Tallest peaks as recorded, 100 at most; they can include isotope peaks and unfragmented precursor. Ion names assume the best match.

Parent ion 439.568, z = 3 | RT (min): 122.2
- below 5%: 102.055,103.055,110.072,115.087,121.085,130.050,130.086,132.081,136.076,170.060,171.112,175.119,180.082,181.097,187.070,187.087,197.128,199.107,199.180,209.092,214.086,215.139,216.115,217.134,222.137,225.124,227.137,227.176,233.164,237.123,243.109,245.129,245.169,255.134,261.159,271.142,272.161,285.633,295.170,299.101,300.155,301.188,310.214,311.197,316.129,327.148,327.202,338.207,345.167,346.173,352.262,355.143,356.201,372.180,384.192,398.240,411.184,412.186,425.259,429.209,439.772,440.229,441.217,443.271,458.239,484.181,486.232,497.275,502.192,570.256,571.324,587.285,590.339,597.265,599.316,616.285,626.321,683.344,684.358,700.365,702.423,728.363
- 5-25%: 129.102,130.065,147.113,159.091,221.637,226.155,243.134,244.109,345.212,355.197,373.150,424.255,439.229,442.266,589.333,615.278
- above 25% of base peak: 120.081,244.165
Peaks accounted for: y1 (147.113) | y2 (244.165) | y3 (345.212) | y4 (442.266) | y4^2+ (221.637) | y5 (589.333) | y5^2+ (295.170) | y6 (702.423) | b2 (243.134) | b3 (300.155) | b4 (486.232) | b5 (615.278) | b6 (728.363) | y1-H2O (129.102) | y1-NH3 (130.086) | y2-H2O (226.155) | y2-NH3 (227.137) | y3-H2O (327.202) | y4-H2O (424.255) | y5-H2O (571.324) | b2-H2O (225.124) | b5-H2O (597.265) | a2 (215.139) | a3 (272.161) | a4 (458.239) | a5 (587.285) | a6 (700.365) | int PT-CO (171.112) | int PT-H2O (181.097) | int EG (187.070) | int PT (199.107) | int GW-CO (216.115) | int FP-CO (217.134) | int LF-CO (233.164) | int GW (244.109) | int FP (245.129) | int LF (261.159) | int WE (316.129) | int FPT (346.173) | int EGW-H2O (355.143) | int EGW (373.150) | int EGWE (502.192) | immonium E (102.055) | immonium F (120.081) | immonium W (159.091) | immonium F iso1 (121.085) | y4^2+ iso1 (222.137) | y2 iso1 (245.169) | y4-H2O iso1 (425.259) | y4 iso1 (443.271) | y5 iso1 (590.339) | b5 iso1 (616.285)
First choice: LEGWELFPTPK - almost certain, 99%
Modified residues: none
Calculated mass: 1315.6812 Da
Explained intensity: 78%
Protein: NADH dehydrogenase [ubiquinone] 1 alpha subcomplex subunit 11 (Ndufa11, Q9D8B4)
Position in protein: 130-140
Protein's organism: Mus musculus

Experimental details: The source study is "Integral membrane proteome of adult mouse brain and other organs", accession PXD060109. Sampled organism(s): Mus musculus. The sample: genotype: wild type; material: heart; extract: integral membrane fraction (carbonate-extracted); time: adult. The protein sample was treated with trypsin for digestion.